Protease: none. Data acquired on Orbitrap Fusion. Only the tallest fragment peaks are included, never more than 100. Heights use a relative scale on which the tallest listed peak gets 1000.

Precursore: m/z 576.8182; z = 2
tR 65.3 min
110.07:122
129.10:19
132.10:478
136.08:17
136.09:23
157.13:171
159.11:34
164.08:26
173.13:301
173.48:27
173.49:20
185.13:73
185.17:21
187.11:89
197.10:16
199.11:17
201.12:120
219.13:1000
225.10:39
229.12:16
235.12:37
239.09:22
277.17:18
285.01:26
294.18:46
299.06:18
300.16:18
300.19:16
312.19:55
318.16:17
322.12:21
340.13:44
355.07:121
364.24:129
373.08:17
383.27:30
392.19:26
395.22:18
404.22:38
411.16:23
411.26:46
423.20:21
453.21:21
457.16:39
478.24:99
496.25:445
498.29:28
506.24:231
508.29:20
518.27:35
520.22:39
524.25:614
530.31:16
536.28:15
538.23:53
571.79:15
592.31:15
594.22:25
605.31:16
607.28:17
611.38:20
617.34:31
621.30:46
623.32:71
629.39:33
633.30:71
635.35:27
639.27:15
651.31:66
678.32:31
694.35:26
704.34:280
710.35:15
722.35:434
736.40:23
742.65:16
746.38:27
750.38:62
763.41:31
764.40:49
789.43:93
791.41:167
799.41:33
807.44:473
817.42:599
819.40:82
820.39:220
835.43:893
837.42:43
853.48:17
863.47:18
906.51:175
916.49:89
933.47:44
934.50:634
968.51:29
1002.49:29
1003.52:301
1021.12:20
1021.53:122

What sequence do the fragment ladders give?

In neutral form, the 2+ precursor at m/z 576.8182 has a mass of 1151.622 Da.

Series: y; read from: C-terminus; start: water plus a proton (19.018):
y1 132.10: +113.08 = L/I
y2 219.13: +87.03 = S
y ion 629.39: +410.26 = residues not identified by this step
y ion 853.48: +224.09 = maybe H + S; order not shown
y ion 968.51: +115.03 = D
From the last y ion to the whole peptide (MH+): 184.12 = maybe A + L/I; order not shown

b ladder as read from the N-terminus, with a proton (1.007) as the base:
b2 185.13: +184.12 = maybe A + L/I; order not shown
b3 300.16: +115.03 = D
b5 524.25: +224.09 = maybe H + S; order not shown
b6 621.30: +97.05 = P
b7 722.35: +101.05 = T
b8 835.43: +113.08 = L/I
b9 934.50: +99.07 = V
b10 1021.53: +87.03 = S
From the final b ion to the whole peptide (MH+ minus water): 113.09 = L/I

These singly charged ions give only part of the sequence: [184.12]D[224.09]PTLVSL. Read L as L or I.

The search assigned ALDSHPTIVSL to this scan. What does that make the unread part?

184.12 = AL (calculated 184.121)
224.09 = SH (calculated 224.091)
Whole peptide: calculated 1151.619 Da, measured 1151.622.

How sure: 0.99
Assigned peaks:
110.07  imm(H)
132.10  y1+
157.13  a2+
159.11  VS-CO internal
185.13  b2+
187.11  VS internal
197.10  SH-CO internal
199.11  PT internal
201.12  y2-H2O+
219.13  y2+
225.10  SH internal
229.12  LD internal
235.12  HP internal
294.18  PTI-H2O internal
300.16  b3+
300.19  y3-H2O+
312.19  PTI internal
322.12  DSH-H2O internal
340.13  DSH internal
411.26  PTIV internal
423.20  SHPT internal
453.21  LDSH internal
496.25  a5+
498.29  PTIVS internal
506.24  b5-H2O+
524.25  b5+
611.38  y6-H2O+
621.30  b6+
629.39  y6+
704.34  b7-H2O+
722.35  b7+
807.44  a8+
817.42  b8-H2O+
835.43  b8+
853.48  y8+
906.51  a9+
916.49  b9-H2O+
934.50  b9+
968.51  y9+
1003.52  b10-H2O+
1021.53  b10+